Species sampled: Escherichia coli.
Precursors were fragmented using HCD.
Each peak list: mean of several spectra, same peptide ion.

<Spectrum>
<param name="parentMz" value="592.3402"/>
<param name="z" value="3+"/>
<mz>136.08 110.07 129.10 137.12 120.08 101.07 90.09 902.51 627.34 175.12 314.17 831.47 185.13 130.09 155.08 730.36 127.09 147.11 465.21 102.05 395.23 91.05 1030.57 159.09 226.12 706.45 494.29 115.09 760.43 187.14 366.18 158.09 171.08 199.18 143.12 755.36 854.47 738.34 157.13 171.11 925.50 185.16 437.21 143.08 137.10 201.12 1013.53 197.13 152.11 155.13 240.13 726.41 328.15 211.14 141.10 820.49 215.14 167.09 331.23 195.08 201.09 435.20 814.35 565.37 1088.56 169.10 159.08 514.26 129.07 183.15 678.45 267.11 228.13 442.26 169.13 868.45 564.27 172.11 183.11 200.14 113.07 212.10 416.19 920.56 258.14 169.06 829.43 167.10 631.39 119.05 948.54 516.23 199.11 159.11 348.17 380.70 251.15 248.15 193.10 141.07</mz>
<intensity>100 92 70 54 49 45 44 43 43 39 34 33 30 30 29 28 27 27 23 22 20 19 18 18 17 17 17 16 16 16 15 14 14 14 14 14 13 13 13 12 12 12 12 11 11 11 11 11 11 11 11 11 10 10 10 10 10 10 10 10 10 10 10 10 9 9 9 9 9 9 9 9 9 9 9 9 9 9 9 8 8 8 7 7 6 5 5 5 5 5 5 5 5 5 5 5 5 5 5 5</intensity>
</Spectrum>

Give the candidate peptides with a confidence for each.
ILREDVQAYVKEAIK (confidence 0.99)

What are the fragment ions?
147.11 -> y1; 331.23 -> y3; 831.47 -> y14^2; 627.34 -> b5; 314.17 -> b5^2; 726.41 -> b6; 854.47 -> b7; 925.50 -> b8; 1088.56 -> b9; 129.10 -> y1-H2O; 130.09 -> y1-NH3; 442.26 -> y4-H2O; 248.15 -> b4-NH3^2; 199.18 -> a2; 514.26 -> int LRED; 101.07 -> Q immonium; 102.05 -> E immonium; 136.08 -> Y immonium

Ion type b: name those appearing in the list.
b5, b6, b7, b8 and b9.